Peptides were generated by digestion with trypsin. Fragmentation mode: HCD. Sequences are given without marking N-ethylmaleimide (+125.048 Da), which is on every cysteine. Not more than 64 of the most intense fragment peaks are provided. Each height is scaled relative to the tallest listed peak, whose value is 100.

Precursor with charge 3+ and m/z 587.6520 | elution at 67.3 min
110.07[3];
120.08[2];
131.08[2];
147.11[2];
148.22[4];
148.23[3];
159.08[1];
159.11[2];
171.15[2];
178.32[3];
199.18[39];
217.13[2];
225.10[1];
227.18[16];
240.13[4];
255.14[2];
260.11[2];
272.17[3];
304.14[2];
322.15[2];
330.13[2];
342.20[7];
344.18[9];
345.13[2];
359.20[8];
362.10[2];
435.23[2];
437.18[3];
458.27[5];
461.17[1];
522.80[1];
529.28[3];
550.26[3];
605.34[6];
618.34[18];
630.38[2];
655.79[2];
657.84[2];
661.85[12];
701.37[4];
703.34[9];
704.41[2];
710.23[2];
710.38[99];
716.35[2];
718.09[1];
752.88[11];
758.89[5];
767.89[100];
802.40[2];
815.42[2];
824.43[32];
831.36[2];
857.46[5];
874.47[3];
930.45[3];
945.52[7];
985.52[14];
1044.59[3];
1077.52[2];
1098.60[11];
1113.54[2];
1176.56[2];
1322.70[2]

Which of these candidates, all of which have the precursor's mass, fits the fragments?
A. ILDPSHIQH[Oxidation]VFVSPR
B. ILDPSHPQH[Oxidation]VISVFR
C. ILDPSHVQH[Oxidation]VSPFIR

A, which is ILDPSHIQH[Oxidation]VFVSPR.

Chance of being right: 0.90
Fragment matches:
- 272.17: y2
- 359.20: y3
- 458.27: y4
- 605.34: y5
- 704.41: y6
- 857.46: y7
- 985.52: y8
- 1098.60: y9
- 618.34: y10^2+
- 1322.70: y11
- 661.85: y11^2+
- 710.38: y12^2+
- 767.89: y13^2+
- 824.43: y14^2+
- 227.18: b2
- 342.20: b3
- 529.28: b9^2+
- 255.14: y2-NH3
- 701.37: y12-H2O^2+
- 758.89: y13-H2O^2+
- 815.42: y14-H2O^2+
- 199.18: a2
- 225.10: int. SH
- 322.15: int. PSH
- 435.23: int. PSHI
- 437.18: int. DPSH
- 716.35: int. PSHIQH[Oxidation]
- 110.07: H immonium
- 120.08: F immonium